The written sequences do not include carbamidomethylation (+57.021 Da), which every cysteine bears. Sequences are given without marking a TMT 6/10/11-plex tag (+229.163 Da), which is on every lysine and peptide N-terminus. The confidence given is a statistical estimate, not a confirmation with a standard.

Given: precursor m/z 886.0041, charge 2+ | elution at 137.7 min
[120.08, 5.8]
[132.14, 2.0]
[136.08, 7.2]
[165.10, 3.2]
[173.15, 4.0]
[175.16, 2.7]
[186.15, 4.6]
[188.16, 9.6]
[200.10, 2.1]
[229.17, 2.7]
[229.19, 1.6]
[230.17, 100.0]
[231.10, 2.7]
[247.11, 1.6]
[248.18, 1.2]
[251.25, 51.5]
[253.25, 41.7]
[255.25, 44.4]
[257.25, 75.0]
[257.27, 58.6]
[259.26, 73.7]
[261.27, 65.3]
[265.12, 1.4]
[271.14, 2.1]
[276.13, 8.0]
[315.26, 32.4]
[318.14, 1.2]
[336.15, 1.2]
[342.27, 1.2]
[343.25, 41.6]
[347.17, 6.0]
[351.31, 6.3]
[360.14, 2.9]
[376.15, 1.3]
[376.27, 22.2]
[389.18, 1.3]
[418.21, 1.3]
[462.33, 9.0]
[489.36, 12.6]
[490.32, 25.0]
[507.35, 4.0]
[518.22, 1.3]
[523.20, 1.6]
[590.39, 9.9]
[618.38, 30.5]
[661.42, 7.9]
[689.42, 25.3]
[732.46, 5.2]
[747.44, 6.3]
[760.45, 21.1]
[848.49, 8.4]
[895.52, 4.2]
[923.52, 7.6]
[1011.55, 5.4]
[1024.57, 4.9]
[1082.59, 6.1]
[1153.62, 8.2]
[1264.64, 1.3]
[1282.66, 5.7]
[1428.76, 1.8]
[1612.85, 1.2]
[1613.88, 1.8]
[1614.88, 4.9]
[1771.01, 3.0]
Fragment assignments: 376.27 [y1], 489.36 [y2], 747.44 [y4], 848.49 [y5], 1011.55 [y6], 1082.59 [y7], 1428.76 [y10], 343.25 [b1], 490.32 [b2], 618.38 [b3], 689.42 [b4], 760.45 [b5], 923.52 [b6], 1024.57 [b7], 1282.66 [b9], 1264.64 [b9-H2O], 315.26 [a1], 462.33 [a2], 590.39 [a3], 661.42 [a4], 732.46 [a5], 895.52 [a6], 1771.01 [precursor], 271.14 [int QAA], 318.14 [int AYT-H2O], 336.15 [int AYT], 347.17 [int FQA], 360.14 [int TEE], 418.21 [int FQAA], 523.20 [int YTEE], 120.08 [imm. F], 136.08 [imm. Y], 230.17 [intact tag]
Best hit: LFQAAYTEEIK
Probability correct: 0.99
Modifications: only the fixed ones | Molecular formula: C77[13C]8H133N15[15N]2O23 | Calculated monoisotopic mass: 1769.9969 Da | Error: -1.9 ppm | Matched intensity: 47% | Cleavages seen: 9 of 10 | Observed mass: 1769.994 Da | Order not shown by the fragments: none

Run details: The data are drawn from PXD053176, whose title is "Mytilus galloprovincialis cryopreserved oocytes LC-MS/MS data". Species of origin: Mytilus galloprovincialis. Sample details: material: oocytes; multiplexed conditions: seawater control, DMSO 1.5 M, ethylene glycol 1.5 M, each cryoprotectant with flash freezing or monitored slow freezing; fraction: 5. Enzyme: trypsin. The spectra were recorded on LTQ Orbitrap Elite.